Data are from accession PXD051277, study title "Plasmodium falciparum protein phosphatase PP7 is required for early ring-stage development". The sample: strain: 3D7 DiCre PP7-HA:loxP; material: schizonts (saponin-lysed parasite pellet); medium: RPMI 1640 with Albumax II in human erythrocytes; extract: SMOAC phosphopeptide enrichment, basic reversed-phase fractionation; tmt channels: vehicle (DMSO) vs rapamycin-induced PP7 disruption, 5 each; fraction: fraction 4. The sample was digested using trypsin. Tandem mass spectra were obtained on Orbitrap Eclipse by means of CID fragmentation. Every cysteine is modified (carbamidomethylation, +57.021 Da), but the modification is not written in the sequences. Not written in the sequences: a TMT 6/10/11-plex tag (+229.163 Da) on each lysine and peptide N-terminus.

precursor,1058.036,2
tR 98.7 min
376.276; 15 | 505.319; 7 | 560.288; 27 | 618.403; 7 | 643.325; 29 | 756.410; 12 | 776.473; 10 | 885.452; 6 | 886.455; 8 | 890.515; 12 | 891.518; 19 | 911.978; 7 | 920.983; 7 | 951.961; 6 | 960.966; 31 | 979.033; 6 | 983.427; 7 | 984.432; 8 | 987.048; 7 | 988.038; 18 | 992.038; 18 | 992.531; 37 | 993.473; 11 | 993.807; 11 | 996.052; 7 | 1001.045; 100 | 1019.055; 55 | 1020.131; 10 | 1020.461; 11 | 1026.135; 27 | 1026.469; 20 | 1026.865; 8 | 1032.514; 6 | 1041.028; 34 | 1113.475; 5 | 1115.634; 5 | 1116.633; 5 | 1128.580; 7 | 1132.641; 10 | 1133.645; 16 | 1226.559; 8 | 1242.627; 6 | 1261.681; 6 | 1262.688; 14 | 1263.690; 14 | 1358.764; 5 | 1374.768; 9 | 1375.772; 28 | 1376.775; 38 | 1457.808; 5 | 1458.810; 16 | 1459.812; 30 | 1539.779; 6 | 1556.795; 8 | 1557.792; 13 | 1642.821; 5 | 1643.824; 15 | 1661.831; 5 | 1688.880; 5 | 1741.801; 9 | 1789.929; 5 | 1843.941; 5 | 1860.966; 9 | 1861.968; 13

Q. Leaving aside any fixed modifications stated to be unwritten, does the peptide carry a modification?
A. Yes. To report: phosphorylation on T4.

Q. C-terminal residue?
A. Lysine [K].

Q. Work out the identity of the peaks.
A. [(376.276, "y(1)"), (505.319, "y(2)"), (618.403, "y(3)"), (776.473, "y(5)"), (890.515, "y(6)"), (1132.641, "y(8)"), (1261.681, "y(9)"), (1374.768, "y(10)"), (560.288, "b(3)"), (983.427, "b(6)"), (1457.808, "y(11)-98"), (643.325, "b(4)-98"), (756.410, "b(5)-98"), (885.452, "b(6)-98")]

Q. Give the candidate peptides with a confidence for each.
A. {"TNDT(+79.97)LEEINGTLEK": "high"}

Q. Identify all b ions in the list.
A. b3 and b6.

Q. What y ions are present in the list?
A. y1, y2, y3, y5, y6, y8, y9 and y10.